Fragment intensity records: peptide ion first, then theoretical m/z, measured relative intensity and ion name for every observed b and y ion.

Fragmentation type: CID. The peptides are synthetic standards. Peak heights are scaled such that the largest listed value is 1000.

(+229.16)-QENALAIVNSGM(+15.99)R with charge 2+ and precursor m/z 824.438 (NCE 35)
1. '487.271': 1000 b2+
2. '792.403': 1000 y7+
3. '856.473': 1000 b6+
4. '969.557': 1000 b7+

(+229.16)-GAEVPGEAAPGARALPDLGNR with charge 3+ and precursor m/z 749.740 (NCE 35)
1. '358.229': 10 b2+
2. '459.267': 370 y4+
3. '487.271': 80 b3+
4. '586.340': 110 b4+
5. '671.347': 20 y6+
6. '689.881': 90 y14++
7. '696.875': 30 b13++
8. '788.936': 30 b15++
9. '831.440': 50 y17++
10. '855.468': 20 y8+
11. '869.457': 50 b7+
12. '880.974': 30 y18++
13. '894.976': 1000 b17++
14. '940.494': 20 b8+
15. '945.495': 10 y19++
16. '980.029': 10 b19++
17. '981.014': 10 y20++
18. '1011.569': 40 y9+
19. '1037.050': 30 b20++

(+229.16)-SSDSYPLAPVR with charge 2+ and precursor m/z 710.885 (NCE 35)
1. '317.202': 50 b1+
2. '371.240': 100 y3+
3. '404.234': 50 b2+
4. '442.277': 50 y4+
5. '519.261': 980 b3+
6. '555.361': 10 y5+
7. '606.293': 100 b4+
8. '652.414': 250 y6+
9. '769.357': 270 b5+
10. '815.477': 70 y7+
11. '866.409': 20 b6+
12. '902.509': 1000 y8+
13. '979.493': 170 b7+
14. '1017.536': 40 y9+
15. '1050.531': 360 b8+
16. '1104.568': 90 y10+
17. '1147.583': 10 b9+
18. '1246.652': 130 b10+

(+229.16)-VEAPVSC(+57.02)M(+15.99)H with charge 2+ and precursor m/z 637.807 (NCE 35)
1. '303.112': 140 y2+
2. '329.239': 140 b1+
3. '373.652': 10 y6++
4. '409.170': 10 y7++
5. '458.281': 370 b2+
6. '463.143': 140 y3+
7. '473.691': 40 y8++
8. '529.318': 690 b3+
9. '550.175': 500 y4+
10. '626.371': 140 b4+
11. '649.243': 30 y5+
12. '725.440': 1000 b5+
13. '746.296': 280 y6+
14. '812.472': 430 b6+
15. '817.333': 160 y7+
16. '946.376': 90 y8+
17. '972.502': 420 b7+
18. '1119.538': 770 b8+

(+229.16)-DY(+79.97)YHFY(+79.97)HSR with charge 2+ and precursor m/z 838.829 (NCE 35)
1. '262.151': 30 y2+
2. '345.197': 860 b1+
3. '399.210': 340 y3+
4. '444.678': 60 b4++
5. '518.212': 200 b5++
6. '545.219': 260 y7++
7. '588.227': 430 b2+
8. '642.240': 950 y4+
9. '666.734': 730 y8++
10. '708.257': 240 b7++
11. '751.290': 860 b3+
12. '888.349': 770 b4+
13. '926.367': 690 y6+
14. '1035.417': 630 b5+
15. '1089.430': 1000 y7+
16. '1278.447': 390 b6+
17. '1332.460': 920 y8+
18. '1415.506': 130 b7+
19. '1502.538': 350 b8+

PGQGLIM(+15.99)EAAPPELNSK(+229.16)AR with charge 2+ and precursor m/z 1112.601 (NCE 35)
1. '566.330': 25 b6+
2. '804.489': 25 y5+
3. '842.408': 50 b8+
4. '913.445': 50 b9+
5. '917.573': 75 y6+
6. '971.535': 25 y16++
7. '984.482': 225 b10+
8. '1064.075': 100 y18++
9. '1143.668': 50 y8+
10. '1240.721': 1000 y9+
11. '1307.630': 25 b13+
12. '1311.758': 175 y10+
13. '1382.795': 150 y11+
14. '1511.838': 75 y12+
15. '1658.873': 50 y13+